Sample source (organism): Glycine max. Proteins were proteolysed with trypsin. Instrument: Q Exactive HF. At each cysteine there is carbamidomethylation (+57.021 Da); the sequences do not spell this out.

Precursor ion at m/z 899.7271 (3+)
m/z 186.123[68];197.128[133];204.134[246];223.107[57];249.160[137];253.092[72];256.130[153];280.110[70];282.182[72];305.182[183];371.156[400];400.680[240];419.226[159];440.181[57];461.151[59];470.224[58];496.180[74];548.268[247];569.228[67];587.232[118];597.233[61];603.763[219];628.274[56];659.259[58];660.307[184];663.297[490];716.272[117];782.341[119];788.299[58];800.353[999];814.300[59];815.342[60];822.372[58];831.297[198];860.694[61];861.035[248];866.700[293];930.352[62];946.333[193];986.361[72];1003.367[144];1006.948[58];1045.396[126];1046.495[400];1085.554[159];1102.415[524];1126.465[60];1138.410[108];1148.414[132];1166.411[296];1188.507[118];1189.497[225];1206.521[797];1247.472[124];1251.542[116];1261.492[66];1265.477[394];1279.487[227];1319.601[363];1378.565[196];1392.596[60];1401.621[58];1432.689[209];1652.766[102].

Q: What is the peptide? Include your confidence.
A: VPGTDSEEDDGYLICFVHDENTGK (prob. 98%)

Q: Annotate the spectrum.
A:
y2-H2O: 186.123
b2: 197.128
y2: 204.134
internal-HD: 253.092
internal-PGT: 256.130
y3: 305.182
internal-PGTD: 371.156
y7 2+: 400.680
y4: 419.226
internal-DSEE: 461.151
b5: 470.224
internal-HDEN: 496.180
y5: 548.268
internal-PGTDSE: 587.232
y10 2+: 603.763
y11 2+: 660.307
y6: 663.297
y7-H2O: 782.341
y7: 800.353
b8: 815.342
y23 3+: 866.700
b10: 1045.396
y9: 1046.495
b11: 1102.415
y10-H2O: 1188.507
y10-NH3: 1189.497
y10: 1206.521
b12-H2O: 1247.472
b12: 1265.477
y11: 1319.601
b13: 1378.565
y12: 1432.689
y14: 1652.766